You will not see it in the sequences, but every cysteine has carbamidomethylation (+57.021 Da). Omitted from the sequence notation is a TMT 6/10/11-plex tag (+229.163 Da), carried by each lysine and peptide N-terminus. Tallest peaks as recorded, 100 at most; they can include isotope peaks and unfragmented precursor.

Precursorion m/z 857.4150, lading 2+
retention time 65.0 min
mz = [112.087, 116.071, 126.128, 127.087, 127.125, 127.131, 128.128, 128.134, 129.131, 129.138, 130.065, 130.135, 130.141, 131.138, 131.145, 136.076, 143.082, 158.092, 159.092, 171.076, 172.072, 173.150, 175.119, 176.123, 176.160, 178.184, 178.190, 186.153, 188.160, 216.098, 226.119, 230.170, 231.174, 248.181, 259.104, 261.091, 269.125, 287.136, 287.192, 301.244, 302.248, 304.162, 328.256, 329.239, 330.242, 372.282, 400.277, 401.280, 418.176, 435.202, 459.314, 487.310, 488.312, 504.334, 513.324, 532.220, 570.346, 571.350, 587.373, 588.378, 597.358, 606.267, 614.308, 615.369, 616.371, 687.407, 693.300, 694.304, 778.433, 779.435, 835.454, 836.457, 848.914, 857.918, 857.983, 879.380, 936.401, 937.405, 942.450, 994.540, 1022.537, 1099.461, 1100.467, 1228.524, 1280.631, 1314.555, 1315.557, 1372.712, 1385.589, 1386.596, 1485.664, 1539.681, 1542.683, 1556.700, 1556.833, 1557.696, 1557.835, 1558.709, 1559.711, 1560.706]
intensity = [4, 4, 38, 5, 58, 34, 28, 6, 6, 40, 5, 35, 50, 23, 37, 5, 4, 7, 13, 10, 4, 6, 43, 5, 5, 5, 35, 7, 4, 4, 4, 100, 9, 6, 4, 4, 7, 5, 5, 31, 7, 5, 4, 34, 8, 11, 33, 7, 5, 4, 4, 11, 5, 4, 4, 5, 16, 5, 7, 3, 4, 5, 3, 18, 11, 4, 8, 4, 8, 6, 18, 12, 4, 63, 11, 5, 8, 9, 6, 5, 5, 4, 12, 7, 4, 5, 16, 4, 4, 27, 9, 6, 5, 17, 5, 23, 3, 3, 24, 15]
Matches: {"VASQYGWSGNMER": "99%"}
Mods: only the fixed ones; Molecular formula: C71[13C]4H113N20[15N]O23S; Monoisotopic mass: 1712.8143 Da; Precursor error: +0.6 ppm; Intensity explained: 66%; Bonds covered: 11 of 12; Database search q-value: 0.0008; Neutral mass: 1712.815 Da; Stretches of unproven order: G9-N10
Assigned peaks: R-NH3 immonium (112.087), reporter (126.128), reporter (127.125), reporter (127.131), reporter (128.128), reporter (128.134), reporter (129.131), reporter (129.138), reporter (130.135), reporter (130.141), reporter (131.138), reporter (131.145), Y immonium (136.076), y1-NH3 (158.092), W immonium (159.092), y1 (175.119), y1 M+1 (176.123), whole tag (230.170), whole tag M+1 (231.174), int SGN (259.104), y2-NH3 (287.136), a1 (301.244), a1 M+1 (302.248), y2 (304.162), b1 (329.239), b1 M+1 (330.242), a2 (372.282), b2 (400.277), b2 M+1 (401.280), y3-NH3 (418.176), y3 (435.202), a3 (459.314), b3 (487.310), b3 M+1 (488.312), y4-NH3 (532.220), a4 (587.373), a4 M+1 (588.378), b4-H2O (597.358), y5 (606.267), b4 (615.369), b4 M+1 (616.371), y6 (693.300), y6 M+1 (694.304), b5 (778.433), b5 M+1 (779.435), b6 (835.454), b6 M+1 (836.457), y7 (879.380), y8 (936.401), y8 M+1 (937.405), y9 (1099.461), y11 (1314.555), y12 (1385.589)

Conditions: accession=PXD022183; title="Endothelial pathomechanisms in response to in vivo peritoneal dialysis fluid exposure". Source organism: Homo sapiens. The peptides come from proteins digested with trypsin. The spectra come from Q Exactive, and fragmentation was by HCD.